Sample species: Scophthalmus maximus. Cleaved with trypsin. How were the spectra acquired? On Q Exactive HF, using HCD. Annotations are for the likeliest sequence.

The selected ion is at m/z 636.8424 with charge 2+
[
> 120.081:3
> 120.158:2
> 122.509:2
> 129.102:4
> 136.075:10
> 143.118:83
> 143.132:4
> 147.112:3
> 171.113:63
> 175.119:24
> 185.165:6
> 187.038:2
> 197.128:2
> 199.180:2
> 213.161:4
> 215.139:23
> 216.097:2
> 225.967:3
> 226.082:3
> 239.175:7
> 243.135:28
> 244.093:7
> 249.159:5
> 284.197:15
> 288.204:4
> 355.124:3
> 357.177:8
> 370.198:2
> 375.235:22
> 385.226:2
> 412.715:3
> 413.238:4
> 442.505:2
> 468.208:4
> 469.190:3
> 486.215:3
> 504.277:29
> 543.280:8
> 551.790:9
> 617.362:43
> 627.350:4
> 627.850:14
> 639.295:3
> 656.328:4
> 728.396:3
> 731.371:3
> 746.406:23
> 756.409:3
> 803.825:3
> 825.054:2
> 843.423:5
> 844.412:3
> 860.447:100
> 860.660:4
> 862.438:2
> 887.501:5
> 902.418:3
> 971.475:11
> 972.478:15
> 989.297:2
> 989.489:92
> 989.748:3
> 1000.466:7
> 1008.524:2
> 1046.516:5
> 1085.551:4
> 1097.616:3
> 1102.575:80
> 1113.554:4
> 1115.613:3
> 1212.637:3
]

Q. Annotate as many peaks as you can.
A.
y1: 175.119
y2: 288.204
y3: 375.235
y4: 504.277
y5: 617.362
y6: 746.406
y7: 860.447
y8: 989.489
y9: 1102.575
y9++: 551.790
b2: 171.113
b3: 284.197
b4: 413.238
b6: 656.328
y6-H2O: 728.396
y7-NH3: 843.423
y8-H2O: 971.475
y9-NH3: 1085.551
y9-NH3++: 543.280
b6-NH3: 639.295
a2: 143.118
VL-CO internal: 185.165
VL internal: 213.161
LE-CO internal: 215.139
EN-CO internal: 216.097
EN-H2O internal: 226.082
LE internal: 243.135
EN internal: 244.093
LEN internal: 357.177

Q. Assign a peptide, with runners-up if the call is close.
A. AVLENELESIR - near certain